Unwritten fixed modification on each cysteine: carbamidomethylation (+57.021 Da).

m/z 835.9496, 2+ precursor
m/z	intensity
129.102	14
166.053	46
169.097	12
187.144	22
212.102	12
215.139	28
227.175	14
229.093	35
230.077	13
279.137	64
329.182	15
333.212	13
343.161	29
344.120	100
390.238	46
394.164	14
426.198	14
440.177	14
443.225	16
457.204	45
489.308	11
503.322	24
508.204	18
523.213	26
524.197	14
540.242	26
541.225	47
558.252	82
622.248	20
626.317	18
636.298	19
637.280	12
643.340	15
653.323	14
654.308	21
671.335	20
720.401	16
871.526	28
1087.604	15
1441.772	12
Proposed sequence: QTPASVSEPVGGTVTIK, 0.75
Measured neutral mass: 1669.885 Da
Interpreted peaks:
129.102	14	y1-H2O
166.053	46	unknown
169.097	12	unknown
187.144	22	unknown
212.102	12	b2-H2O
215.139	28	unknown
227.175	14	unknown
229.093	35	unknown
230.077	13	unknown
279.137	64	unknown
329.182	15	unknown
333.212	13	unknown
343.161	29	unknown
344.120	100	unknown
390.238	46	unknown
394.164	14	unknown
426.198	14	unknown
440.177	14	unknown
443.225	16	unknown
457.204	45	unknown
489.308	11	unknown
503.322	24	unknown
508.204	18	unknown
523.213	26	unknown
524.197	14	unknown
540.242	26	unknown
541.225	47	unknown
558.252	82	unknown
622.248	20	unknown
626.317	18	unknown
636.298	19	unknown
637.280	12	unknown
643.340	15	a7
653.323	14	b7-H2O
654.308	21	b7-NH3
671.335	20	b7
720.401	16	unknown
871.526	28	y9
1087.604	15	y11
1441.772	12	y15

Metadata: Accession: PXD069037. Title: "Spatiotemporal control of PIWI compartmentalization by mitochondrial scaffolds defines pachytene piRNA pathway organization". Source organism: Mus musculus. Sample details: material: testis; genotype: wild type; time: adult; extract: immunoprecipitate. Digested with trypsin. The spectra were recorded on Q Exactive. The peak lists were processed by MaxQuant, which moves fragments of known charge to their 1+ m/z.